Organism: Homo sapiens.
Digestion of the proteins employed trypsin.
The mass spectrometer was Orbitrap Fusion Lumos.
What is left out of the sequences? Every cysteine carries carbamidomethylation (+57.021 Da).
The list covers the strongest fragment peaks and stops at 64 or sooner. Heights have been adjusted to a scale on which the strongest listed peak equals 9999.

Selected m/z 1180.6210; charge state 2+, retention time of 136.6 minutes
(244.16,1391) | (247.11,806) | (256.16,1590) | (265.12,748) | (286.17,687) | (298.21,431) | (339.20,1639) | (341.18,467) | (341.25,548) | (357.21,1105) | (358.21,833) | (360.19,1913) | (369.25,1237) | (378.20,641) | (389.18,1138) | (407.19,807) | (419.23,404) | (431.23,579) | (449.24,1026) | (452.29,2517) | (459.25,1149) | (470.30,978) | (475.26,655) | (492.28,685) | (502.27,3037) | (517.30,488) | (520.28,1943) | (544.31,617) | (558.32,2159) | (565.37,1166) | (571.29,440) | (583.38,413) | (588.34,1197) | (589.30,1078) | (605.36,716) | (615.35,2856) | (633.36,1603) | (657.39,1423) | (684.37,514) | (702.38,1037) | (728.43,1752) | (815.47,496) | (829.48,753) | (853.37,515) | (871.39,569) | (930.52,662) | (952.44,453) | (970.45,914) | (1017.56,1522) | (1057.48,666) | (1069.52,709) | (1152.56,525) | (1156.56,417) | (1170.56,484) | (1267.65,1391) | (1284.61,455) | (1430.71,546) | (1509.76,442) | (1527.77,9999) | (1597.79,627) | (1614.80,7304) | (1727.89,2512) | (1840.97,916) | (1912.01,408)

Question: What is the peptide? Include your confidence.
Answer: YTIAALLSPYSYSTTAVVTNPK
Est. probability: 99%

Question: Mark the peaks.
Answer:
1527.77  y(14)
1614.80  y(15)
502.27  b(5)-H2O
615.35  b(6)-H2O
1727.89  y(16)
558.32  y(5)
520.28  b(5)
360.19  b(3)-H2O
728.43  y(7)
633.36  b(6)
256.16  IAA internal
1017.56  y(10)
657.39  y(6)
244.16  y(2)
1267.65  y(12)
369.25  IAAL internal
459.25  y(4)
357.21  TIAA internal
449.24  b(4)
1840.97  y(17)
358.21  y(3)
247.11  b(2)-H2O
829.48  y(8)
265.12  b(2)
605.36  a(6)
286.17  TIA internal
492.28  a(5)
930.52  b(9)
378.20  b(3)
431.23  b(4)-H2O
1430.71  b(13)
815.47  b(8)-H2O
341.18  y(3)-NH3
1509.76  y(14)-H2O
298.21  ALL internal
1912.01  y(18)

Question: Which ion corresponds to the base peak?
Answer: The peak at m/z 1527.77 is assigned to y(14), which represents the last 14 residues (PYSYSTTAVVTNPK), charge 1+.

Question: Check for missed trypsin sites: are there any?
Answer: None.